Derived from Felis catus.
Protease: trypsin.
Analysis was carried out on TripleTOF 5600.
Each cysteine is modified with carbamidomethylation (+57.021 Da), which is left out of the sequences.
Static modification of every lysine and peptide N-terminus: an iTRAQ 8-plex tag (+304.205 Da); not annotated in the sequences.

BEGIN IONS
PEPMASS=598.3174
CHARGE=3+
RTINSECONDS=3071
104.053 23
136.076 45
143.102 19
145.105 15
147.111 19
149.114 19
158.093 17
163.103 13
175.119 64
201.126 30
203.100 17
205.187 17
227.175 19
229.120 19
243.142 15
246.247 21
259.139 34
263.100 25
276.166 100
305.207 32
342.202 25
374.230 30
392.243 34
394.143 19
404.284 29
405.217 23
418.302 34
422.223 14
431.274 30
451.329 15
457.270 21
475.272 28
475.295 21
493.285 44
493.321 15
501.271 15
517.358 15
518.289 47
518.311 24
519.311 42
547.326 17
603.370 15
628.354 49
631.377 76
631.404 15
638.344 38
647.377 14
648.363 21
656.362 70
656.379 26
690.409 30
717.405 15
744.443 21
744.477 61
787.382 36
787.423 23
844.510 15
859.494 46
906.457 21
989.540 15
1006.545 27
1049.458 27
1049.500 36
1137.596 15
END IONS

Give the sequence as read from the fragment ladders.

In neutral form, the 3+ precursor at m/z 598.3174 has a mass of 1791.930 Da.

y series, read from the C-terminus, beginning at water plus a proton (19.018):
y1 175.119: +156.101 = R
y2 276.166: +101.047 = T
y4 518.289: +242.123 = a gap that could be E + L/I
y5 631.377: +113.088 = L/I
y7 859.494: +228.117 = a gap that could be D + L/I, or E + V
y8 1006.545: +147.051 = F
y9 1137.596: +131.051 = M
Intact peptide (MH+) less the final y ion: 655.34 = a stretch of undetermined residues

b series, N-terminal residue first, counted from a proton (1.007):
b1 392.243: +391.236 = S with the terminal +304.21
b2 493.285: +101.042 = T
b3 656.362: +163.077 = Y
b? 1049.500: +393.138 = a stretch of undetermined residues

b 1049.500 plus y 859.494 differs from the neutral mass plus two protons by 115.05 = D
b 1049.500 plus y 631.377 differs from the neutral mass plus two protons by 113.07 = L/I

Reading, N- to C-terminus: STYMFDLL<242.123>TR (unresolved stretches are given as masses). Each L may be isoleucine.

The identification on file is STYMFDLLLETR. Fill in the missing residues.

The gap of 242.123 is LE, calculated 242.127.
Its calculated mass is 1791.938 Da, and the precursor gives 1791.930.

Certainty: almost certain, 99%
Peaks accounted for: 104.053: imm(M) | 136.076: imm(Y) | 158.093: y1-NH3 | 175.119: y1 | 227.175: internal LL | 259.139: y2-NH3 | 263.100: internal FD | 276.166: y2 | 342.202: internal DLL | 392.243: b1 | 394.143: internal MFD | 493.285: b2 | 501.271: y4-NH3 | 518.289: y4 | 628.354: a3 | 631.377: y5 | 638.344: b3-H2O | 656.362: b3 | 787.382: b4 | 859.494: y7 | 989.540: y8-NH3 | 1006.545: y8 | 1049.500: b6 | 1137.596: y9